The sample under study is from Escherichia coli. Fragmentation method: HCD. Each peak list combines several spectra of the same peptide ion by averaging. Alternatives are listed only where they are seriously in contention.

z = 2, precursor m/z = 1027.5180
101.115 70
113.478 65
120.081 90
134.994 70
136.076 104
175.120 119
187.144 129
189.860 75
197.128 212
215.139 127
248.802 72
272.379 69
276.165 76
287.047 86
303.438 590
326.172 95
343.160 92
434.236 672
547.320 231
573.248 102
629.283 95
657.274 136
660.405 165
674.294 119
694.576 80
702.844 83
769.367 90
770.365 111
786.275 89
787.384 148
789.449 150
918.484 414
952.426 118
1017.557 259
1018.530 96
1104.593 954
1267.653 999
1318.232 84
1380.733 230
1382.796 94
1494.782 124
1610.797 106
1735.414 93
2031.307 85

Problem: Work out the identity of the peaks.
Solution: y1 = 175.12 | y2 = 276.17 | y4 = 434.24 | y5 = 547.32 | y6 = 660.41 | y7 = 789.45 | y8 = 918.48 | y9 = 1017.56 | y10 = 1104.59 | y11 = 1267.65 | y12 = 1380.73 | y13 = 1494.78 | b2 = 215.14 | b6 = 674.29 | b7 = 787.38 | b2-18 = 197.13 | b3-18 = 326.17 | b6-17 = 657.27 | b7-18 = 769.37 | b7-17 = 770.37 | a2 = 187.14 | internal DNL = 343.16 | Imm-Y = 136.08

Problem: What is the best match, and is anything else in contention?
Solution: LTETDNLYSVEELIGTTR
Match probability: 99%

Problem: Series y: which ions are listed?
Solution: y1, y2, y4, y5, y6, y7, y8, y9, y10, y11, y12 and y13.

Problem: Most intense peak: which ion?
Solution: m/z 1267.653 corresponds to y11, i.e. the last 11 residues (YSVEELIGTTR), charge 1+.

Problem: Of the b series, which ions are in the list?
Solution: b2, b6 and b7.